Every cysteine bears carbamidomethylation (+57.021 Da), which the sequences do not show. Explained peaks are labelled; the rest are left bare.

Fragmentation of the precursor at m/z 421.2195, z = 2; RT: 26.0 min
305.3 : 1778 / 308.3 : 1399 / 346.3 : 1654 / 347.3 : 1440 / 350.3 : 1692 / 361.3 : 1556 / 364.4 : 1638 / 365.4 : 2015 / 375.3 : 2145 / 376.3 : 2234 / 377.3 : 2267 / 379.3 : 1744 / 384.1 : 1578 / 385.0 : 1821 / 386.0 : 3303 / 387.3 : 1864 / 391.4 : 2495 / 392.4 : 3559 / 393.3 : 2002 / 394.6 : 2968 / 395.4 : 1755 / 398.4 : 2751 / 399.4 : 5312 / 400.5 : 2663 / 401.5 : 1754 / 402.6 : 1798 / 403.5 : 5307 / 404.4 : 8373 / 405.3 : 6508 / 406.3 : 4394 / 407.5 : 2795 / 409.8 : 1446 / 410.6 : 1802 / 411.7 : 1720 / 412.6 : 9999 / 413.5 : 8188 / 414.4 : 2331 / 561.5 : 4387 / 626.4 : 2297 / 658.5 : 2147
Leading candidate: unknown
Precursor neutral mass: 840.424 Da

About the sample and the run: This one is from Homo sapiens. Experimental condition: material: carotid atherosclerotic plaque tissue; clinical group: carotid atherosclerosis; method: SDS-PAGE in-gel tryptic digest, label-free LC-MS/MS; fraction: gel band 9. The proteins were cleaved with trypsin. Fragmentation type: CID. Expect fragment mass errors of up to 0.5 m/z.